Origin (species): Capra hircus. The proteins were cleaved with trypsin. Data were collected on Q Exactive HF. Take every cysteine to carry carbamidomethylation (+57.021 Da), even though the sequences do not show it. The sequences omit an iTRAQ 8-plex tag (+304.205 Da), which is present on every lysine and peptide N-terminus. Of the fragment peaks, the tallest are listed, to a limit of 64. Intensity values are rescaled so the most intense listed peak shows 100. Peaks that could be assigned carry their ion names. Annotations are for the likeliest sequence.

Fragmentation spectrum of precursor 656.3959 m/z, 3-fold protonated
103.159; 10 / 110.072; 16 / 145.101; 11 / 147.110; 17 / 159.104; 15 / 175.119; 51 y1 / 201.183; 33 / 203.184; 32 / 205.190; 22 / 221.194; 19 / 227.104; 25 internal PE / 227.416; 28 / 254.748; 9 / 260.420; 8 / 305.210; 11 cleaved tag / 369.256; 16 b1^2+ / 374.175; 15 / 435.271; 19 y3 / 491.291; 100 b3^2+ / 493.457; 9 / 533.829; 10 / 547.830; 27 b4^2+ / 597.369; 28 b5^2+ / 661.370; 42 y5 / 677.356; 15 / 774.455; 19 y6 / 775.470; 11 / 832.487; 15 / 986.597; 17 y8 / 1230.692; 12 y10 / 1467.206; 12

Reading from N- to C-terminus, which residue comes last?
Arginine, symbol R.

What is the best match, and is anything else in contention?
1) KEDLVLPEFLR | 99%

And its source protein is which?
Regulator of G protein signaling 12 (RGS12, A0A452FAX7), residues 1199 to 1209.

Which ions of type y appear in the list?
y1, y3, y5, y6, y8 and y10.

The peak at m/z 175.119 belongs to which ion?
The ion observed at m/z 175.119 is y1. It represents the last residue (R), charge 1+.

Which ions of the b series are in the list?
b1, b3, b4 and b5.